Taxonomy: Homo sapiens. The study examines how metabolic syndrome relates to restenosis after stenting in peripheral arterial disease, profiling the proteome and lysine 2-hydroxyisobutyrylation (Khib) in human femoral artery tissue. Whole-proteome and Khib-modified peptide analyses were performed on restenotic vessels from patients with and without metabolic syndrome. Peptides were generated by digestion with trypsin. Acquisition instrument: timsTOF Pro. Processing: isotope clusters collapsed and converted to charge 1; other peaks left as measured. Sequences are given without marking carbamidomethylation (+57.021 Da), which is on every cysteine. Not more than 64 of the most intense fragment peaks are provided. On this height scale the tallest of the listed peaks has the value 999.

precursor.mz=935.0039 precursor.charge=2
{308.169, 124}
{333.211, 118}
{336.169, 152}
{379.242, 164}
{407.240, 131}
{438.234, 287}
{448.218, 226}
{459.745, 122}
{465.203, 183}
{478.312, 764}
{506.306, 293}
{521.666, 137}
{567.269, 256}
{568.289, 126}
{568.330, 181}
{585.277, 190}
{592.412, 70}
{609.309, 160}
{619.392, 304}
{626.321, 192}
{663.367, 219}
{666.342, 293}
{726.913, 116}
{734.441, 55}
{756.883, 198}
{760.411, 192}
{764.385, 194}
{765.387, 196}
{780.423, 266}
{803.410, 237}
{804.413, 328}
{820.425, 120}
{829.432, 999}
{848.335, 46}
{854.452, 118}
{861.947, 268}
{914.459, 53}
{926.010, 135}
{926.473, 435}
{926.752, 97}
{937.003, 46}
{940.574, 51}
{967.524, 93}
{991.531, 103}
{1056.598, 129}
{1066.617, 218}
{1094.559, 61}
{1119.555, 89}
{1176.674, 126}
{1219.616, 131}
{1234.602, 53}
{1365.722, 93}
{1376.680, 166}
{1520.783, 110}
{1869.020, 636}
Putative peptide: VIHGVINSFVHVEQYK
Confidence: 0.99
Mods: none | Elemental formula: C87H133N23O23 | Theoretical neutral mass: 1867.9945 Da | Error: -0.7 ppm | Intensity explained: 45% | Bond coverage: 11 of 15 | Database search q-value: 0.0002 | From protein: Cullin-2 (CUL2, Q13617) | Species: Homo sapiens | Precursor neutral mass: 1867.993 Da
Matched peaks: 308.169 = int IHG, 379.242 = a4, 407.240 = b4, 438.234 = y3, 448.218 = int NSFV, 478.312 = a5, 506.306 = b5, 567.269 = y4, 619.392 = b6, 666.342 = y5, 760.411 = y13^2+, 780.423 = b14^2+, 803.410 = y6, 820.425 = y14-17^2+, 861.947 = b15^2+, 926.010 = precursor-18^2+, 926.473 = precursor-17^2+, 967.524 = b9, 1066.617 = b10, 1119.555 = y9-17